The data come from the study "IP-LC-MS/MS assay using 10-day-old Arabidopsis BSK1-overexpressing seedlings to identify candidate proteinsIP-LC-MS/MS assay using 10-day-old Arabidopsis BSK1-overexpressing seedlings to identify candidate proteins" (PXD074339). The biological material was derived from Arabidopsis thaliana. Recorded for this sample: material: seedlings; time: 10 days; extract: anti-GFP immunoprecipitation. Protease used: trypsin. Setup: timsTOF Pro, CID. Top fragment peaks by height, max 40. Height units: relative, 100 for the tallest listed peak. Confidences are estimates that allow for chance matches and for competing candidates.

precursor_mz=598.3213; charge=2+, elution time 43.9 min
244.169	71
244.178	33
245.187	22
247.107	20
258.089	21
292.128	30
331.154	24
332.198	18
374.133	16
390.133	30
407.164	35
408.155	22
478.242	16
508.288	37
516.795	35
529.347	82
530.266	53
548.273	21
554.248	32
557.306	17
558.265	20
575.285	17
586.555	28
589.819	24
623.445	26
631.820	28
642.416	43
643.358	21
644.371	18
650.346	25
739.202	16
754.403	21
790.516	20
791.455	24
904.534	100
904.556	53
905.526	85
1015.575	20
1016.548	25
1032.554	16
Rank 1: YQDFIATLPK, 95%
Modifications: none
Precursor mass error: -0.4 ppm
Bond coverage: 5 of 9
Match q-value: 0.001
Measured neutral mass: 1194.628 Da
Interpreted peaks: y2 at 244.17 | y6 at 642.42 | y9 at 1032.55 | y9++ at 516.80 | b2 at 292.13 | b3 at 407.16 | b3-NH3 at 390.13 | precursor-NH3++ at 589.82 | internal FIA at 332.20